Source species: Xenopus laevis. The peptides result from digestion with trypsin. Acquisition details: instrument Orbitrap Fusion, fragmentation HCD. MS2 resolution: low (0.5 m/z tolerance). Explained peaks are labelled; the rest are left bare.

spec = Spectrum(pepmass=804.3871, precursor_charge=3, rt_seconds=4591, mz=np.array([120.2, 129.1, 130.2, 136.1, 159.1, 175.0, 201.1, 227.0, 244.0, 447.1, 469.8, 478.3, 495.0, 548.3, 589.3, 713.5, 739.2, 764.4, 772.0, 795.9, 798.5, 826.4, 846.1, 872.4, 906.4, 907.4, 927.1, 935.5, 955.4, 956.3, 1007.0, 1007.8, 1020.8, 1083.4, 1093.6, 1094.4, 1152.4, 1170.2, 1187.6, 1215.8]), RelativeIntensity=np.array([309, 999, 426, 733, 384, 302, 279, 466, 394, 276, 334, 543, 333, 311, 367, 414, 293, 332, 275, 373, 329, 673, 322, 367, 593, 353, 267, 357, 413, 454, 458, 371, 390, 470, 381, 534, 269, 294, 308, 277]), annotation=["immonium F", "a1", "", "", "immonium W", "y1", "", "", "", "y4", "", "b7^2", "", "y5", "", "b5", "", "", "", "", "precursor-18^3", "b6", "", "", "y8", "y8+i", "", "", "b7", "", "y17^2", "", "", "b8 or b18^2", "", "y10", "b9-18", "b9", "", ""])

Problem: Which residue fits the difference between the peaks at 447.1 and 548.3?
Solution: gap=101.2; residue=threonine (T); residue mass=101.0

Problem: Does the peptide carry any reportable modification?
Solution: No, none to report.

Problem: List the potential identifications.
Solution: RLEQWLEQSFSTGDWTSNAR
P(correct): 99%